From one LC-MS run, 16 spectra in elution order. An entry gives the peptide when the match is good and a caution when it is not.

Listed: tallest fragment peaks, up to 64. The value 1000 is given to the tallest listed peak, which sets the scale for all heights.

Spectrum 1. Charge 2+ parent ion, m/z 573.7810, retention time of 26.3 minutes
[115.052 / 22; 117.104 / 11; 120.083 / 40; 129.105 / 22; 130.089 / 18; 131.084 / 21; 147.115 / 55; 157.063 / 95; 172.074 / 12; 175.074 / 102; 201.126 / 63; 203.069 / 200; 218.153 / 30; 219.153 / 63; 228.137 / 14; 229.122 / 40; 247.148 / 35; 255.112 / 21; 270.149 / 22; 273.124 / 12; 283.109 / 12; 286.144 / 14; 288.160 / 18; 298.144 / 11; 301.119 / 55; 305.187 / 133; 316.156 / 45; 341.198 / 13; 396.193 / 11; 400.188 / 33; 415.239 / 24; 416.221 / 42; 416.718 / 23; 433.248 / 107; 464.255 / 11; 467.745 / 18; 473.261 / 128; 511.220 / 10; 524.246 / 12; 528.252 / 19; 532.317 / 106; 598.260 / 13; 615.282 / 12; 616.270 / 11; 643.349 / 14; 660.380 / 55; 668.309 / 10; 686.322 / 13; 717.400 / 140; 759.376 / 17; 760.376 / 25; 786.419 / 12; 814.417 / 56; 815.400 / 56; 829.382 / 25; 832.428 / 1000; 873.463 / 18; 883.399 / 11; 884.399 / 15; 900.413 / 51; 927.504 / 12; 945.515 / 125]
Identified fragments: y1 147.115; y3 341.198; y8 829.382; y9 900.413; y10(2+) 524.246; b2 247.148; y1-H2O 129.105; y1-NH3 130.089; a2 219.153; F immonium 120.083
Sequences that fit:
1) VFAGGENMHGK (70%)

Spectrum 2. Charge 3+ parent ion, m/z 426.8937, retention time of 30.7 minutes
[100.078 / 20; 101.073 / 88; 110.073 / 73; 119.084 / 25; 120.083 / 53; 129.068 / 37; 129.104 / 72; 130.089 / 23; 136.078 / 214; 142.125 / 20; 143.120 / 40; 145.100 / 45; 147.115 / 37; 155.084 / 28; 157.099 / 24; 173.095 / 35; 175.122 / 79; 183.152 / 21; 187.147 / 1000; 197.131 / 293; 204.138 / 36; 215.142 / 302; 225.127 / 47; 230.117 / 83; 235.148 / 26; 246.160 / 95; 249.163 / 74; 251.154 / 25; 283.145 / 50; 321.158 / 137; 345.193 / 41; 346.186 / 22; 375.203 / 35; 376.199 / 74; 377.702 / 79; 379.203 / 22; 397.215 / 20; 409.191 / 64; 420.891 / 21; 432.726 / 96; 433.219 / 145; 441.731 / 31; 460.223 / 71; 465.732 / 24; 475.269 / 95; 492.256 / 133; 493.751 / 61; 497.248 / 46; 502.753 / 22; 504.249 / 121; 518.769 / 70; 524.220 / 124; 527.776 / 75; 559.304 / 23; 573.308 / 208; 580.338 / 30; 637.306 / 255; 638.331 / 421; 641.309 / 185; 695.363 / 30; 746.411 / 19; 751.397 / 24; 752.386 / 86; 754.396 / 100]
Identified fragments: y1 175.122; y2 246.160; y3 375.203; y4 504.249; y5 641.309; y5(2+) 321.158; y6 754.396; y6(2+) 377.702; y7(2+) 441.731; y8(2+) 492.256; y9(2+) 527.776; b2 225.127; b4 397.215; y7-H2O(2+) 432.726; y7-NH3(2+) 433.219; y9-H2O(2+) 518.769; b4-H2O 379.203; a2 197.131; prec-H2O(3+) 420.891; Q immonium 101.073; H immonium 110.073
Sequences that fit:
1) (pyro)-ELATQIHEEAR (70%)

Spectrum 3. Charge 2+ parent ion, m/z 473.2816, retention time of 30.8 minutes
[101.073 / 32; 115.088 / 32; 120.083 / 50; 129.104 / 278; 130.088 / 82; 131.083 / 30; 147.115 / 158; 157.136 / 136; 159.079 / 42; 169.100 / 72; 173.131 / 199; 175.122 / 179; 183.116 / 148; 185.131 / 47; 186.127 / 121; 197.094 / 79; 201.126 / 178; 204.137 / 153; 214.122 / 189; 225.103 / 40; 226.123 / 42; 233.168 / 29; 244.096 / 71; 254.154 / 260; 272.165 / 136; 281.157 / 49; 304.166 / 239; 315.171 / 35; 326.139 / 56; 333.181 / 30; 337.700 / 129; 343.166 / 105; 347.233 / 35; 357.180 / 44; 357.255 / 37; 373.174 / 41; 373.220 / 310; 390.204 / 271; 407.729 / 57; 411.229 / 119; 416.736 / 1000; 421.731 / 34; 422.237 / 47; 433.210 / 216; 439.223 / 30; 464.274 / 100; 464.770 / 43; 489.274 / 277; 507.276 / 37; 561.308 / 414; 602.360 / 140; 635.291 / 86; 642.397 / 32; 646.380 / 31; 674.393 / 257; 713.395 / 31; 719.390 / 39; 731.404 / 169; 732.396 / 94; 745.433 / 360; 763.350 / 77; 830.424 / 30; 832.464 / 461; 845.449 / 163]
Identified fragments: y1 175.122; y2 304.166; y3 433.210; y4 561.308; y4(2+) 281.157; y5 674.393; y5(2+) 337.700; y6 745.433; y6(2+) 373.220; y7 832.464; y7(2+) 416.736; b2 201.126; b3 272.165; b6 642.397; y7-H2O(2+) 407.729; b2-H2O 183.116; b3-H2O 254.154; a2 173.131; prec-H2O(2+) 464.274; prec-NH3(2+) 464.770; SA-CO internal 131.083; AL-CO internal 157.136; SA internal 159.079; AL internal 185.131
Sequences that fit:
1) ISALKEER (99%)
Explained intensity: 59%
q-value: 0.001

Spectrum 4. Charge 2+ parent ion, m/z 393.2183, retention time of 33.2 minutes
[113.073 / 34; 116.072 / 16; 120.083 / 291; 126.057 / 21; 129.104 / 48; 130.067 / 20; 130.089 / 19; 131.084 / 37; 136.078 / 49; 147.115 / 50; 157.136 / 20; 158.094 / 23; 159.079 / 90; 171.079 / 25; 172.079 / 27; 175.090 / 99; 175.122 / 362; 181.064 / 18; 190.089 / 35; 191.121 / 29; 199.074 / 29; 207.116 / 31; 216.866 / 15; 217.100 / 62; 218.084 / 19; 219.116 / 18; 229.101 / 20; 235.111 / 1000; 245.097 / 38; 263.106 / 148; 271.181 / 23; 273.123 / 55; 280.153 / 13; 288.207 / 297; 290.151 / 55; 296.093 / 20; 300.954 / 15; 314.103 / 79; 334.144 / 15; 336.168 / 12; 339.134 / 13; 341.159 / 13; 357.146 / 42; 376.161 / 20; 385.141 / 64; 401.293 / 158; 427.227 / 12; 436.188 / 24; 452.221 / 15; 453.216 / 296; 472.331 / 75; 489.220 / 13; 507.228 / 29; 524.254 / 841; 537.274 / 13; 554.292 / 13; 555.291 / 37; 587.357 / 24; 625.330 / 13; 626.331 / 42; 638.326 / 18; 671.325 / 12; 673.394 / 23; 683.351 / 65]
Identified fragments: y1 175.122; y2 288.207; y3 401.293; y4 472.331; y5 587.357; b2 199.074; b3 314.103; b4 385.141; y1-NH3 158.094; y2-NH3 271.181; b2-H2O 181.064; b3-H2O 296.093; a2 171.079; a4 357.146
Sequences that fit:
1) ES(-h2o)DAILR (50%)
2) E(-h2o)SDAILR (40%)

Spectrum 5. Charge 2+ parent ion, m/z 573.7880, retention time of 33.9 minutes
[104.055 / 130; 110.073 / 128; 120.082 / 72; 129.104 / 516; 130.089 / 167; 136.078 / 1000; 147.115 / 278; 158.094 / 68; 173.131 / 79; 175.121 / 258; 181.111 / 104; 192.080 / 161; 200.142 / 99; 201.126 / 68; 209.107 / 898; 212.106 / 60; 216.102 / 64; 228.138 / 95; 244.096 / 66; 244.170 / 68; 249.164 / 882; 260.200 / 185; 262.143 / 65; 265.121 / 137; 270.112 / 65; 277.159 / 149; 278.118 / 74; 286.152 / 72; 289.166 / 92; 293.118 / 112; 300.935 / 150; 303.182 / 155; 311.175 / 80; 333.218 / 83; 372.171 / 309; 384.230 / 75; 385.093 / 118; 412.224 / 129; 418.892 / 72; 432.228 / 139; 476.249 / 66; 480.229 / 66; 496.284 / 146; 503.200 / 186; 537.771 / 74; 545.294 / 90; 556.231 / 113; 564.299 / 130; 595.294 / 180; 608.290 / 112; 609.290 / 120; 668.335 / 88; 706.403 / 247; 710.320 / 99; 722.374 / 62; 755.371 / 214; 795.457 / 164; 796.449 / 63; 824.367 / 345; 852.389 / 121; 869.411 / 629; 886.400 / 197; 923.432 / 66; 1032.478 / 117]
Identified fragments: y1 147.115; y3 333.218; y4 496.284; y6 668.335; y7 755.371; y8 869.411; y9 1032.478; b2 277.159; y1-H2O 129.104; y1-NH3 130.089; y8-NH3 852.389; a2 249.164; Y immonium 136.078
Sequences that fit:
1) LYNSGDYSVK selected as M+1 (99%)
Explained intensity: 39%
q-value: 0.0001

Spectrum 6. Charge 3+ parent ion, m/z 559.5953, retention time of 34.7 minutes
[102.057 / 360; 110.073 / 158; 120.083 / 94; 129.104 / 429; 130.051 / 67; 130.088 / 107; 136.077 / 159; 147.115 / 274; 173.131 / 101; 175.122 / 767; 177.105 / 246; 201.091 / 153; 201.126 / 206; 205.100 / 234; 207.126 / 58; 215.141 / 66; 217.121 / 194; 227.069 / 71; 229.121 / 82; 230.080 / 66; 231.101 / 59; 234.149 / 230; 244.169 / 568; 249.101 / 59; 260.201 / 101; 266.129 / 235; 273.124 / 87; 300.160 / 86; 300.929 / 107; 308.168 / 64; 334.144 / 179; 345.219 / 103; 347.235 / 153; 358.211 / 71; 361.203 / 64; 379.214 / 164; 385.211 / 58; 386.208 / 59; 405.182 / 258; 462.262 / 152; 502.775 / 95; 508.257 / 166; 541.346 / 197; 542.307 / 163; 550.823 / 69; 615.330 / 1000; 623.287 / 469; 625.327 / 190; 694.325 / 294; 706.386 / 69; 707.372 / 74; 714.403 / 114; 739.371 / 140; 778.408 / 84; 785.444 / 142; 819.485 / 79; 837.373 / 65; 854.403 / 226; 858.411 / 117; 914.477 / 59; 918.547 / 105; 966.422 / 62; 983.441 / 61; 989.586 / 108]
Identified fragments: y1 147.115; y2 234.149; y3 347.235; y4 462.262; y5 625.327; y6 739.371; y7 854.403; y8 983.441; b2 266.129; b3 379.214; b4 508.257; b5 623.287; b6 694.325; y1-H2O 129.104; y1-NH3 130.088; y2-NH3 217.121; y7-NH3 837.373; y8-NH3 966.422; b2-NH3 249.101; b3-H2O 361.203; E immonium 102.057; H immonium 110.073; Y immonium 136.077
Sequences that fit:
1) HQLEDAEN(deam)NYDLSK (90%)
2) HQLEDAENN(deam)YDLSK (5%)
Explained intensity: 40%
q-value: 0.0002

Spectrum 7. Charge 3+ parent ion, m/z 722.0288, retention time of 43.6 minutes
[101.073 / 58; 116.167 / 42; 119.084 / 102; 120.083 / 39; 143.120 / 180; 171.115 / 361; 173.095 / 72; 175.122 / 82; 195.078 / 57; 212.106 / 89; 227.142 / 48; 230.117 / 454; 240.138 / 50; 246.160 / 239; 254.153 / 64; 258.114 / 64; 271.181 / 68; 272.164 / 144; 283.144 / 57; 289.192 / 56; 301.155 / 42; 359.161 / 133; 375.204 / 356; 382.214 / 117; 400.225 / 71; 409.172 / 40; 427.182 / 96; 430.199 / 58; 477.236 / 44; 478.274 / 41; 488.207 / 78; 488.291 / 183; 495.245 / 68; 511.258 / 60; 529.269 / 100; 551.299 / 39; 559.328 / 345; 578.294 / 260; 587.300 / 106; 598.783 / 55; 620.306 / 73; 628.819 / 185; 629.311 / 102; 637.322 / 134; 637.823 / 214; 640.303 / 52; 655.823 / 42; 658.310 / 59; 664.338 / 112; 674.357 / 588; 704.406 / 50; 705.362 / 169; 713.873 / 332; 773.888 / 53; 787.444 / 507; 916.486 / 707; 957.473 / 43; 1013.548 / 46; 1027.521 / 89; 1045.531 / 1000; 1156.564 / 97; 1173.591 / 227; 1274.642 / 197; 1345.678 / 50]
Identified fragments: none made
Sequences that fit: no reliable match

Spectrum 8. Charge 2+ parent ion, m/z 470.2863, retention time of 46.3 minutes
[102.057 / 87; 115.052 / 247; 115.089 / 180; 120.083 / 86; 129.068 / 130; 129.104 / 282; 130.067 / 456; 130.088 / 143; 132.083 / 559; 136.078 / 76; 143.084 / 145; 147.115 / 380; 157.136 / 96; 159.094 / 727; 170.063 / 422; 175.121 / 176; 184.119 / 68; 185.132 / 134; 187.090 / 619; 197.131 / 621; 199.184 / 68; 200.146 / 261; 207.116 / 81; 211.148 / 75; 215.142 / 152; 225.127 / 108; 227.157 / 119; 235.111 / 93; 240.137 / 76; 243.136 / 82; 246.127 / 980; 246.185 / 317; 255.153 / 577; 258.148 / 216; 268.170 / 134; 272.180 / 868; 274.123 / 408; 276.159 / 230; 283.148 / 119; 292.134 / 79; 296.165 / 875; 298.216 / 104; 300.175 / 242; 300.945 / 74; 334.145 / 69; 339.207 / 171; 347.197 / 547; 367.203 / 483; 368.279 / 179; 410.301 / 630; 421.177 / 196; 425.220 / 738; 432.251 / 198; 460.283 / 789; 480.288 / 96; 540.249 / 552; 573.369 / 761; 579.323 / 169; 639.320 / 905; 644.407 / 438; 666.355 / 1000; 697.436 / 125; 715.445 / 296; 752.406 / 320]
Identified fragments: y1 147.115; y2 276.159; y3 347.197; y4 460.283; y5 573.369; y6 644.407; y7 715.445; b2 225.127; b3 296.165; b4 367.203; b5 480.288; y1-H2O 129.104; y1-NH3 130.088; y2-H2O 258.148; y7-H2O 697.436; b2-H2O 207.116; a2 197.131; a3 268.170; a4 339.207; ALL internal 298.216; E immonium 102.057
Sequences that fit:
1) (pyro)-EIAALLAEK (75%)

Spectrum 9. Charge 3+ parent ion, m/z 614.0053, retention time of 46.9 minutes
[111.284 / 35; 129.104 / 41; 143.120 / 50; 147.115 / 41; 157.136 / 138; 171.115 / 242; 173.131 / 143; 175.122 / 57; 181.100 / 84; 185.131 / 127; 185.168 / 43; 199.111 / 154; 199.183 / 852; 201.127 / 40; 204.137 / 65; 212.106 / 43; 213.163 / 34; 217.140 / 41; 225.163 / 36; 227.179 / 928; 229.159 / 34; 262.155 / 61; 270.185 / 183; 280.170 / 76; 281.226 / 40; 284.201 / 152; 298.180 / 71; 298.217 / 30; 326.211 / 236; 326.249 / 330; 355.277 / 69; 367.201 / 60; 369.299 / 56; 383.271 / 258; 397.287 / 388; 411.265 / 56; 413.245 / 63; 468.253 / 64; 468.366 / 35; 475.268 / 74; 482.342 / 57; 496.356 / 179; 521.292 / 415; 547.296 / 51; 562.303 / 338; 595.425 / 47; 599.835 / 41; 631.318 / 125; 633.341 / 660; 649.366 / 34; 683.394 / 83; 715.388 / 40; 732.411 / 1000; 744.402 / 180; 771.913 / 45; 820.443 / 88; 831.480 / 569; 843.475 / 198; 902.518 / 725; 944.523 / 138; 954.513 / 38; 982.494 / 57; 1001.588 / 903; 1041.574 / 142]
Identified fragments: none made
Sequences that fit: unknown

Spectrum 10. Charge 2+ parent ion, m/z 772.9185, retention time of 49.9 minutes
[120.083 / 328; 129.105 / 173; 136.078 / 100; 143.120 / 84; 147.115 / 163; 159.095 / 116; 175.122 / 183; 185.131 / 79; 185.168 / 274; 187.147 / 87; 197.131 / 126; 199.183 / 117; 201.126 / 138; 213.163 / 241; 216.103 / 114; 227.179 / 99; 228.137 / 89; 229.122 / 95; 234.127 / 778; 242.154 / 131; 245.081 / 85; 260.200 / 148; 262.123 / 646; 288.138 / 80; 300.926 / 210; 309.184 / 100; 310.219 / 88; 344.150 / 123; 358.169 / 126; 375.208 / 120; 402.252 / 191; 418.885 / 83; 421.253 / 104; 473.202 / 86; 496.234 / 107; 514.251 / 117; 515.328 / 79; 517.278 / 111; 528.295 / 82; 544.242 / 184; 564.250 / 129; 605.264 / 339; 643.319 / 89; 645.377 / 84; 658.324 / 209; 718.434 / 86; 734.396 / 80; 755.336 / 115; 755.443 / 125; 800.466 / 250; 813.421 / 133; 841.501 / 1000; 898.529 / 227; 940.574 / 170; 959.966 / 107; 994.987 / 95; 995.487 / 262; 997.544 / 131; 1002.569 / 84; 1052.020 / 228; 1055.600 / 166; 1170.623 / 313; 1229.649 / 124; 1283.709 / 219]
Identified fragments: y1 175.122; y3 402.252; y4 517.278; y5 645.377; y7 841.501; y7(2+) 421.253; y8 940.574; y9 1055.600; y9(2+) 528.295; y10 1170.623; y11 1283.709; b2 262.123; b3 375.208; b5 605.264; a2 234.127; VP internal 197.131; LD-CO internal 201.126; IN internal 228.137; LD internal 229.122; LDD internal 344.150; F immonium 120.083
Sequences that fit:
1) (cam)-GFLDDVPVKDINR (70%)

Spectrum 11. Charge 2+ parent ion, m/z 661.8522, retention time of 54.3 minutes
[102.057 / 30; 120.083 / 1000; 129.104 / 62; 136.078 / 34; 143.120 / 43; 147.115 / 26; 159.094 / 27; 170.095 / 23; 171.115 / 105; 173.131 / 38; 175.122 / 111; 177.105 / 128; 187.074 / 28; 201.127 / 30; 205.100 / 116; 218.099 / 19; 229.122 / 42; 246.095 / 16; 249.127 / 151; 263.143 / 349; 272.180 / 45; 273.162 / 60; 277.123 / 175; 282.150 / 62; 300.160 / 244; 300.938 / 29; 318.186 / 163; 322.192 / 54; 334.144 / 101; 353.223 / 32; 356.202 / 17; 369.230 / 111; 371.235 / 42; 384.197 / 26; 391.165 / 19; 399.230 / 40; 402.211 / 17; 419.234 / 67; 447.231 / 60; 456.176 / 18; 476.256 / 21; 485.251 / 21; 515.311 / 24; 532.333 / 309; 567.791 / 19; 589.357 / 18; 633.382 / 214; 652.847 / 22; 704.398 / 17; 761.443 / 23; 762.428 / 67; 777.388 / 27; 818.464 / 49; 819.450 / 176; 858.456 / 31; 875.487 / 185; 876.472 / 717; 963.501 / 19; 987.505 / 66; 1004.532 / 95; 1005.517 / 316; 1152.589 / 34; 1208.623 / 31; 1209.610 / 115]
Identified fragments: y1 175.122; y2 322.192; y4 532.333; y5 633.382; y6 762.428; y7 819.450; y8 876.472; y9 1005.517; y10 1152.589; y11 1209.610; b2 171.115; b3 318.186; b4 447.231; y4-NH3 515.311; y8-H2O 858.456; y9-H2O 987.505; y10-H2O(2+) 567.791; a2 143.120; a4 419.234; prec-H2O(2+) 652.847; GF-CO internal 177.105; EG internal 187.074; GF internal 205.100; FE-CO internal 249.127; FE internal 277.123; GFE internal 334.144; GFEG internal 391.165; E immonium 102.057; F immonium 120.083
Sequences that fit:
1) LGFEGGQ(deam)TPLFR (98%)
Explained intensity: 70%
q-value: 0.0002

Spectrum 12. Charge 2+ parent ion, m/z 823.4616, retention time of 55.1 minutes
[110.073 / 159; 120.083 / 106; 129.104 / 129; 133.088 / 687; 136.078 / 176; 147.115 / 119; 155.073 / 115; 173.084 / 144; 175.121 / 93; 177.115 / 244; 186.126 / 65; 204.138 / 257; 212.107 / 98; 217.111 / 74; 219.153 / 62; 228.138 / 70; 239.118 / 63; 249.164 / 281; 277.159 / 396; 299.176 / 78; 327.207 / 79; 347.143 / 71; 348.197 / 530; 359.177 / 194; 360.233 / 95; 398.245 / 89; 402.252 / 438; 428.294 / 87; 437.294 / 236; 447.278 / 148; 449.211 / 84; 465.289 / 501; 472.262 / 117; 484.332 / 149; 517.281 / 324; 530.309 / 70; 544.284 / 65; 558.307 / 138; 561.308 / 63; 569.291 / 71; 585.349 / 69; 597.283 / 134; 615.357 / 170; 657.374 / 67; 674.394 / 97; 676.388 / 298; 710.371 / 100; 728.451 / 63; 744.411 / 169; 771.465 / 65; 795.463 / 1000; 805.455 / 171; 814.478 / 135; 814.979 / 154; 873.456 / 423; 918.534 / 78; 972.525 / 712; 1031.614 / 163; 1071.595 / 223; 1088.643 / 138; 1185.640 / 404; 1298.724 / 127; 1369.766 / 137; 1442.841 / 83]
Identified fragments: y1 175.121; y4 402.252; y5 517.281; y7 744.411; y8 873.456; y9 972.525; y10 1071.595; y11 1185.640; y12 1298.724; y13 1369.766; b2 277.159; b3 348.197; b6 674.394; b6-NH3 657.374; a2 249.164; GGL internal 228.138; ALN internal 299.176; LNV internal 327.207; ALNV internal 398.245; Y immonium 136.078
Sequences that fit:
1) LYALNVVEQVN(deam)GGLR (99%)
Explained intensity: 40%

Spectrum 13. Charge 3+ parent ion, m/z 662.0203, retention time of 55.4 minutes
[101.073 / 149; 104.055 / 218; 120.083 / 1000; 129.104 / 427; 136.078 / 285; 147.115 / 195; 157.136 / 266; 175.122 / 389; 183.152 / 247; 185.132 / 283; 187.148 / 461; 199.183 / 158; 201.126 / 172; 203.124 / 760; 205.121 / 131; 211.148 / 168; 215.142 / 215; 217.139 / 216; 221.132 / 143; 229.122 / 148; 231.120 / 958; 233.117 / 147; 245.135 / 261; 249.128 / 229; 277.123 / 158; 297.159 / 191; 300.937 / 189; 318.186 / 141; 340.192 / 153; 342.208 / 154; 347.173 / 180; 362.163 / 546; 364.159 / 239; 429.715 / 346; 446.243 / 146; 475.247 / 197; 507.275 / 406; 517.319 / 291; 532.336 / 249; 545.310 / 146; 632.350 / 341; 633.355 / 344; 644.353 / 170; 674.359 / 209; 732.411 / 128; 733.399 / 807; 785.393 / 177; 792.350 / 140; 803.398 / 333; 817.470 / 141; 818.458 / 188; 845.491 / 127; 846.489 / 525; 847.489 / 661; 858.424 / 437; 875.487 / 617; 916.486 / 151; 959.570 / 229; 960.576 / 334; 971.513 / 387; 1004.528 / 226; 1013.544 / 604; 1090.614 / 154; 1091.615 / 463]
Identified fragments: y1 175.122; y3 347.173; y4 446.243; y5 545.310; y6 674.359; y7 803.398; y8 916.486; y9 1013.544; y9(2+) 507.275; b2 211.148; b8 858.424; b8(2+) 429.715; b9 971.513; y7-H2O 785.393; a2 183.152; PLE internal 340.192; Q immonium 101.073
Sequences that fit:
1) PIHDGIQD(-h2o)LPLEEVVGDR (70%)
2) PIHD(-h2o)GIQDLPLEEVVGDR (15%)

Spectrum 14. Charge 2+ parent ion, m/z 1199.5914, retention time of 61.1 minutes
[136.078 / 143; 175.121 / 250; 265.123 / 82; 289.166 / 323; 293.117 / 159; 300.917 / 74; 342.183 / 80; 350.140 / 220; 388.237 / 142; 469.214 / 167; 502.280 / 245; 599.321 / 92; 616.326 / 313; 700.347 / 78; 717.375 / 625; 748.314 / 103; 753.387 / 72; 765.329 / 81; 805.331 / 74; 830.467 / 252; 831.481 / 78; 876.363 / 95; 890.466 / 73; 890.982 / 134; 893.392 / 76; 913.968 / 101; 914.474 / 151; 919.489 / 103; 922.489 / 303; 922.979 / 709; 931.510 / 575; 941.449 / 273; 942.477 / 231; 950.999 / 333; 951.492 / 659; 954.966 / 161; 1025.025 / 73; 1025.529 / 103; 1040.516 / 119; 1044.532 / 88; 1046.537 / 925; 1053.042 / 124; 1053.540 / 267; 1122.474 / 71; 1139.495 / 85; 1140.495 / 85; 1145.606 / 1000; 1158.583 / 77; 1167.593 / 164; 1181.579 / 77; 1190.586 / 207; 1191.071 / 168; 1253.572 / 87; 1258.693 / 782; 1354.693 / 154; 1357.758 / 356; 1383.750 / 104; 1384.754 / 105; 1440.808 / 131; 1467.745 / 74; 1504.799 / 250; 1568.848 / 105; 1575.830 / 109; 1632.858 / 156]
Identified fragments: y1 175.121; y2 289.166; y3 388.237; y4 502.280; y5 616.326; y6 717.375; y7 830.467; y8 931.510; y9 1046.537; y10 1145.606; y11 1258.693; y12 1357.758; y13 1504.799; y14 1575.830; y15 1632.858; y17(2+) 922.979; y18(2+) 951.492; y19(2+) 1025.025; y20(2+) 1053.540; b2 293.117; b3 350.140; b11 1140.495; b12 1253.572; y6-NH3 700.347; y8-NH3 914.474; y13-CH4SO 1440.808; y17-CH4SO(2+) 890.982; y17-H2O(2+) 913.968; y18-CH4SO(2+) 919.489; y18-H2O(2+) 942.477; y20-H2O(2+) 1044.532; b8-H2O 805.331; b9-H2O 876.363; b11-H2O 1122.474; a2 265.123; prec-CH4SO(2+) 1167.593; prec-H2O(2+) 1190.586; prec-NH3(2+) 1191.071; Y immonium 136.078; y19(2+) isotope 1025.529
Sequences that fit:
1) YEGFGPN(deam)GAM(ox)VIVDTLTNNVNR (55%)
2) YEGFGPNGAM(ox)VIVDTLTNNVNR selected as M+1 (40%)

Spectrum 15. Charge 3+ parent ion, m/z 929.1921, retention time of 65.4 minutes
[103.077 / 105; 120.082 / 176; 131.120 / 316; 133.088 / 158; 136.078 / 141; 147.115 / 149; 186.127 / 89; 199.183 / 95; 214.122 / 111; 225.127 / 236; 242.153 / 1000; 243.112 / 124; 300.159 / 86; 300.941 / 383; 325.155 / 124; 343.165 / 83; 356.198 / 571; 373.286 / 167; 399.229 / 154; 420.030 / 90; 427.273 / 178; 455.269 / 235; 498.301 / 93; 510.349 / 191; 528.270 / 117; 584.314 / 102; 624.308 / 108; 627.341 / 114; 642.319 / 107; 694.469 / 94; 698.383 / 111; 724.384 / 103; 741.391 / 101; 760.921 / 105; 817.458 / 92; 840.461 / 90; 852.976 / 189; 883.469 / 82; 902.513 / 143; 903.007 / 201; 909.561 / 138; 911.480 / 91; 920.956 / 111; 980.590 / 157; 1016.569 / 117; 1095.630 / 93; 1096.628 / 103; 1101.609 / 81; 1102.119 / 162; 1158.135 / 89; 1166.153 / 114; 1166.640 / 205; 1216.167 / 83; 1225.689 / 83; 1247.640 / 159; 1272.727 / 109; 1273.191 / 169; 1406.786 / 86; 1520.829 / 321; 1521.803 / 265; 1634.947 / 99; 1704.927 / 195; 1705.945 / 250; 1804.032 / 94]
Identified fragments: y1 147.115; y3 373.286; y4 510.349; y6 694.469; y8 909.561; y9 980.590; y10 1095.630; y13 1406.786; y14 1520.829; y14(2+) 760.921; y15(2+) 817.458; y16 1704.927; y16(2+) 852.976; y17 1804.032; y17(2+) 902.513; y19(2+) 1016.569; y21(2+) 1101.609; y22(2+) 1166.153; y24(2+) 1272.727; b2 242.153; b3 356.198; b4 455.269; b5 584.314; b8 883.469; b2-NH3 225.127; b6-NH3 624.308; a4 427.273; NV-CO internal 186.127; NV internal 214.122; QN internal 243.112; EGL internal 300.159; IND(-h2o) internal 325.155; NVE internal 343.165; VEGL internal 399.229; y17(2+) isotope 903.007; y10 isotope 1096.628; y21(2+) isotope 1102.119; y16 isotope 1705.945
Sequences that fit:
1) IQNVEGLEVVAIND(-h2o)LTDASQLAHLLK (50%)
2) IQNVEGLEVVAINDLT(-h2o)DASQLAHLLK (40%)

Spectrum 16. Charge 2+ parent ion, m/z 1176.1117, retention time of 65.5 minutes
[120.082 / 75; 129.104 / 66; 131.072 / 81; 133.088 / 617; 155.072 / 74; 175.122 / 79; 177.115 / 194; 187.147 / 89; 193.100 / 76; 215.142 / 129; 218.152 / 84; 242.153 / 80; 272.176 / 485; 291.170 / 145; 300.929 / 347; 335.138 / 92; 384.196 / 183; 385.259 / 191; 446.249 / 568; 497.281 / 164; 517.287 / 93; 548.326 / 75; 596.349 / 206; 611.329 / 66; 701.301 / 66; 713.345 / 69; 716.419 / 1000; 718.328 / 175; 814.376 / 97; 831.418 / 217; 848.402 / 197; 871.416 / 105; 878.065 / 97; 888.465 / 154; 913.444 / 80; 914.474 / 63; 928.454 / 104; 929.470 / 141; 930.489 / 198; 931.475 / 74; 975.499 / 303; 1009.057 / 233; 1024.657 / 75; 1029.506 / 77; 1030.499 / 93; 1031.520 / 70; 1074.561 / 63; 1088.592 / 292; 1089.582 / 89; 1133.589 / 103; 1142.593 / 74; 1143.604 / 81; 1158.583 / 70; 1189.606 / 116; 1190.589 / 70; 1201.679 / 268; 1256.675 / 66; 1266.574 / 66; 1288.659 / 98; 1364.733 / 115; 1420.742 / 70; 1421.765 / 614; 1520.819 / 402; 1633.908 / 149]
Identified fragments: y1 175.122; y2 272.176; y3 385.259; y4 548.326; y6 716.419; y8 888.465; y9 975.499; y10 1088.592; y11 1201.679; y12 1364.733; y13 1421.765; y14 1520.819; y15 1633.908; y19(2+) 1009.057; b3 335.138; b7 718.328; b8 831.418; b9 930.489; b7-NH3 701.301; b8-NH3 814.376; b9-NH3 913.444; a2 193.100; QI internal 242.153; PTGQ internal 384.196; PTGQI internal 497.281; PTGQIV internal 596.349
Sequences that fit:
1) GYNPTGQIVGYLLSGDPAYIPR (90%)
Explained intensity: 56%
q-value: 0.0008

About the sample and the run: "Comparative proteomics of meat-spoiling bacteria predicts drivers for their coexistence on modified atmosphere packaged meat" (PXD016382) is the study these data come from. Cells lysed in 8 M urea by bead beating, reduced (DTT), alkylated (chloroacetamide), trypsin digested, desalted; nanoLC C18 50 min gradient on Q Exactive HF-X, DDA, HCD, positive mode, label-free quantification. Sample details: material: bacterial cells; medium: meat simulation medium; time: exponential growth phase. The peptides come from proteins digested with trypsin. MS/MS on Q Exactive HF-X, fragmentation by HCD.